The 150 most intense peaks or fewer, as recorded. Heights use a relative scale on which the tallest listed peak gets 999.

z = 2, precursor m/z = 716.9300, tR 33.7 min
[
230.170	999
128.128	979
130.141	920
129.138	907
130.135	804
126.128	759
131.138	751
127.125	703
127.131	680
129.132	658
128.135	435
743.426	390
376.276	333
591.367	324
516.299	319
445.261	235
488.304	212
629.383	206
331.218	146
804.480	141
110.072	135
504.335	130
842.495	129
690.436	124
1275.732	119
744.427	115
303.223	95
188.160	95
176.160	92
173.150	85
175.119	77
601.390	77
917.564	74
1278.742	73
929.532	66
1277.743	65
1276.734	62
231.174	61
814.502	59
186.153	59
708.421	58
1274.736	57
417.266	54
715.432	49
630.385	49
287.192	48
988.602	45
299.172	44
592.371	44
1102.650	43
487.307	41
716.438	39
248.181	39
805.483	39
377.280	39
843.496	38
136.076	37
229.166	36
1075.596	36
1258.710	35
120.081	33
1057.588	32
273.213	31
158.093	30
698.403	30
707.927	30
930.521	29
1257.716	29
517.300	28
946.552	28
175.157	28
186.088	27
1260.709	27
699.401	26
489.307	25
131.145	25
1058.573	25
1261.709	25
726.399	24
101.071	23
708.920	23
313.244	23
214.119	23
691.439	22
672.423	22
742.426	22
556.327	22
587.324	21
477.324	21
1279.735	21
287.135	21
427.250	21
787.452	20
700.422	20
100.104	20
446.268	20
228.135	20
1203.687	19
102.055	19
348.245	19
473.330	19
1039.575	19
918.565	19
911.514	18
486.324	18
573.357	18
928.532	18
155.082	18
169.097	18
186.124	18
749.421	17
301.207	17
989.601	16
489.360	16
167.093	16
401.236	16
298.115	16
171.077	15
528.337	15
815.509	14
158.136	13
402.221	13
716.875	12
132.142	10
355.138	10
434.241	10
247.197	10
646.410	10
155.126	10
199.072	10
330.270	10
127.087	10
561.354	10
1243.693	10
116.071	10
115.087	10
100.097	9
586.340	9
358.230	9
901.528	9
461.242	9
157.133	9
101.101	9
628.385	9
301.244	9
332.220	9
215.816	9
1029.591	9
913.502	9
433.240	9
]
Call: [TMT6plex]-TNALNVSQK[TMT6plex]
Match confidence: firm, 99%
Alternatives: none close
Theoretical neutral mass: 1431.8451 Da; Precursor mass error: +0.2 ppm; Matched intensity: 86%; Bonds covered: 8 of 8; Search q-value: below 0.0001; Protein: BRISC and BRCA1-A complex member 1 (Babam1, Q3UI43); Organism: Mus musculus; Observed mass: 1431.845 Da; Order taken from the database: none
Matched peaks:
101.071 Q immonium
126.128 reporter
127.125 reporter
127.131 reporter
128.128 reporter
128.135 reporter
129.132 reporter
129.138 reporter
130.135 reporter
130.141 reporter
131.138 reporter
131.145 reporter
132.142 reporter 13C
158.093 NA-CO internal
186.088 NA internal
186.124 NV-CO internal
214.119 NV internal
228.135 LN internal
230.170 intact tag
231.174 intact tag 13C
299.172 NAL internal
303.223 a1
331.218 b1
332.220 b1 13C
376.276 y1
377.280 y1 13C
417.266 a2
427.250 b2-H2O
445.261 b2
446.268 b2 13C
486.324 y2-H2O
487.307 y2-NH3
488.304 a3
489.307 a3 13C
504.335 y2
516.299 b3
517.300 b3 13C
573.357 y3-H2O
591.367 y3
592.371 y3 13C
601.390 a4
629.383 b4
630.385 b4 13C
672.423 y4-H2O
690.436 y4
691.439 y4 13C
707.927 precursor-H2O^2+
708.421 precursor-NH3^2+
708.920 precursor-NH3^2+ 13C
715.432 a5
716.438 a5 13C
726.399 b5-NH3
743.426 b5
744.427 b5 13C
787.452 y5-NH3
804.480 y5
805.483 y5 13C
814.502 a6
815.509 a6 13C
842.495 b6
843.496 b6 13C
901.528 a7
911.514 b7-H2O
917.564 y6
918.565 y6 13C
929.532 b7
988.602 y7
989.601 y7 13C
1029.591 a8
1039.575 b8-H2O
1057.588 b8
1102.650 y8

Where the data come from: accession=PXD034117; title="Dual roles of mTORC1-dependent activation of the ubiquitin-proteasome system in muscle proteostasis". Sample source (organism): Mus musculus. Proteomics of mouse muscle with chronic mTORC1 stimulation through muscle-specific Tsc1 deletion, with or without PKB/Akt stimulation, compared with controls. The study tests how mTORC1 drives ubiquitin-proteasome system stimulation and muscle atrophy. Proteolysis was carried out with trypsin. What were the spectra measured on? Q Exactive HF.